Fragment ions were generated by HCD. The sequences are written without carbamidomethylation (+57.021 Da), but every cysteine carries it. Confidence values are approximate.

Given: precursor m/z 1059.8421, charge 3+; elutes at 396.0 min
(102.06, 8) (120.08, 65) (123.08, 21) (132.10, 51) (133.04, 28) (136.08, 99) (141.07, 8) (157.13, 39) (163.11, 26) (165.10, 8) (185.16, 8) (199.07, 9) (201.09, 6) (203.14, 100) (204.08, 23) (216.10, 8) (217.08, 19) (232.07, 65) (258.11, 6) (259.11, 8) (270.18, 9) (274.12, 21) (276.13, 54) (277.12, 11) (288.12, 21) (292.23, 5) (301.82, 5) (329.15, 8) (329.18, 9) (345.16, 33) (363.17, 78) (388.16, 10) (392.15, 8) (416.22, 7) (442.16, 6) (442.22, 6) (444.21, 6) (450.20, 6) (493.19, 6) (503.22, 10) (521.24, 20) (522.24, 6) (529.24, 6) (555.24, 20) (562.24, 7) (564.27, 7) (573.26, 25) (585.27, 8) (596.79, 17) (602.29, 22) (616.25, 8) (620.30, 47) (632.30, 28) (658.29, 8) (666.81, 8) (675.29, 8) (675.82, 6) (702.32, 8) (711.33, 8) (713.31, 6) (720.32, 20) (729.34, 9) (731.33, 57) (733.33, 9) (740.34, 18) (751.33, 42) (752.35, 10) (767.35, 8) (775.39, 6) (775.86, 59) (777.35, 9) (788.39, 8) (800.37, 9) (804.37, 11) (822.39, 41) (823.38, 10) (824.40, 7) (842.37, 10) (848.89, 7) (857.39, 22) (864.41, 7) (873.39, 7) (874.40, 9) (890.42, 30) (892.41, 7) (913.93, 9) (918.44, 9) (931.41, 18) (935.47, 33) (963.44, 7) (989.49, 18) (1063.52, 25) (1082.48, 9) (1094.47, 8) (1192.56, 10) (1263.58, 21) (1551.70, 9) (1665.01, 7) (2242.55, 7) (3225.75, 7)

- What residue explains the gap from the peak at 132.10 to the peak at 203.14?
  Gap: 71.04 | Match: alanine (A) | Residue mass: 71.04

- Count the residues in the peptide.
  The peptide is 29 residues long.

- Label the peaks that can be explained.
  {"132.10": "y1 +I", "203.14": "y2 +A", "1082.48": "y9", "276.13": "b2 +FQ", "363.17": "b3 +S", "450.20": "b4 +S", "521.24": "b5 +A", "620.30": "b6 +V", "751.33": "b7 +M", "822.39": "b8 +A", "935.47": "b9 +L", "1063.52": "b10 +Q", "1192.56": "b11 +E", "1263.58": "b12 +A", "259.11": "b2-NH3", "345.16": "b3-H2O", "503.22": "b5-H2O", "602.29": "b6-H2O", "733.33": "b7-H2O", "804.37": "b8-H2O", "918.44": "b9-NH3", "199.07": "int(SE-H2O)", "201.09": "int(EA)", "204.08": "int(CA-CO)", "216.10": "int(QS)", "217.08": "int(SE)", "232.07": "int(CA)", "258.11": "int(QE)", "270.18": "int(LVG)", "274.12": "int(LC)", "277.12": "int(FE)", "288.12": "int(EAS)", "329.15": "int(QEA)", "329.18": "int(TNL)", "388.16": "int(NLC)", "392.15": "int(FED)", "444.21": "int(DTNL)", "493.19": "int(FEDT)", "102.06": "imm. E", "120.08": "imm. F", "133.04": "imm. C(cam)", "136.08": "imm. Y"}

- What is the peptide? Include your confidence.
  * FQSSAVMALQEASEAYLVGLFEDTNLCAI	99%

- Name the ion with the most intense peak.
  Peak at m/z 203.14, assigned y2: the last 2 residues (AI), charge 1+.

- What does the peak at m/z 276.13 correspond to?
  The peak at m/z 276.13 belongs to b2, i.e. the first 2 residues (FQ), charge 1+.

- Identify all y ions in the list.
  y1, y2 and y9.